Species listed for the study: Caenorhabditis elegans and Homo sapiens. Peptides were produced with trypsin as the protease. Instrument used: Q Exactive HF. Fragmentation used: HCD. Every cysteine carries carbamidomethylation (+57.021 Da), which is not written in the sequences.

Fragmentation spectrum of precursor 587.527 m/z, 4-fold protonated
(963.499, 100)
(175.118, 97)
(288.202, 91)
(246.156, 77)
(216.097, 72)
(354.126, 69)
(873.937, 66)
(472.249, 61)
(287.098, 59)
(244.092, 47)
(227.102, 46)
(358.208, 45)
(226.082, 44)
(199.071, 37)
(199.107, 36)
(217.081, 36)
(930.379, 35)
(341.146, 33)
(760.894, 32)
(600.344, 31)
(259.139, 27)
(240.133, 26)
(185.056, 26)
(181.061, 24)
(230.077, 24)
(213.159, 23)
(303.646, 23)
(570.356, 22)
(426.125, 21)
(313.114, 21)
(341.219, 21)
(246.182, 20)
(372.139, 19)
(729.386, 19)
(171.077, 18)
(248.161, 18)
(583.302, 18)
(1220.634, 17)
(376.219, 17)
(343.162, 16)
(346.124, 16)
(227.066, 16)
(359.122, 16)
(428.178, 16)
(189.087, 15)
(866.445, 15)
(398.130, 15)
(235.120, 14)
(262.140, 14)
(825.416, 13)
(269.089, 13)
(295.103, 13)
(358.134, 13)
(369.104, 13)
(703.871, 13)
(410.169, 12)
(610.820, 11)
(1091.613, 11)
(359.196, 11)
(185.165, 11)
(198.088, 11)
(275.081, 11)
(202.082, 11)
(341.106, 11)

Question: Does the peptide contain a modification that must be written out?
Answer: Modifications to report: none.

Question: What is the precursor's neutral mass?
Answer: First m/z − 1.00728, then × 4: 2346.079 Da.

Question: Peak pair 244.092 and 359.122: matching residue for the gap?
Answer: Gap: 115.030 | Match: aspartate (D) | Residue mass: 115.027

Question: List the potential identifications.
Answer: NEDNGAPENSVEKPHEKPEAR (confidence 99%)

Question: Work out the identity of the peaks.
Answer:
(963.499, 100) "y8"
(175.118, 97) "y1"
(288.202, 91) "?"
(246.156, 77) "y2"
(216.097, 72) "a2"
(354.126, 69) "?"
(873.937, 66) "y15(2+)"
(472.249, 61) "y4"
(287.098, 59) "internal DNG"
(244.092, 47) "b2"
(227.102, 46) "internal PE"
(358.208, 45) "?"
(226.082, 44) "b2-H2O"
(199.071, 37) "?"
(199.107, 36) "internal PE-CO"
(217.081, 36) "?"
(930.379, 35) "?"
(341.146, 33) "internal PEN"
(760.894, 32) "y13(2+)"
(600.344, 31) "y5"
(259.139, 27) "?"
(240.133, 26) "?"
(185.056, 26) "?"
(181.061, 24) "?"
(230.077, 24) "internal DN"
(213.159, 23) "?"
(303.646, 23) "?"
(570.356, 22) "?"
(426.125, 21) "?"
(313.114, 21) "?"
(341.219, 21) "?"
(246.182, 20) "?"
(372.139, 19) "?"
(729.386, 19) "y6"
(171.077, 18) "?"
(248.161, 18) "?"
(583.302, 18) "?"
(1220.634, 17) "y10"
(376.219, 17) "?"
(343.162, 16) "?"
(346.124, 16) "?"
(227.066, 16) "b2-NH3"
(359.122, 16) "b3"
(428.178, 16) "internal PENS"
(189.087, 15) "?"
(866.445, 15) "y7"
(398.130, 15) "?"
(235.120, 14) "internal PH"
(262.140, 14) "?"
(825.416, 13) "y14(2+)"
(269.089, 13) "?"
(295.103, 13) "?"
(358.134, 13) "internal DNGA"
(369.104, 13) "?"
(703.871, 13) "y12(2+)"
(410.169, 12) "?"
(610.820, 11) "y10(2+)"
(1091.613, 11) "?"
(359.196, 11) "?"
(185.165, 11) "?"
(198.088, 11) "?"
(275.081, 11) "?"
(202.082, 11) "internal NS"
(341.106, 11) "b3-H2O"

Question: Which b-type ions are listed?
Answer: b2 and b3.

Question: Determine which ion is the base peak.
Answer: Identity of m/z 963.499: y8 - the last 8 residues (PHEKPEAR), charge 1+.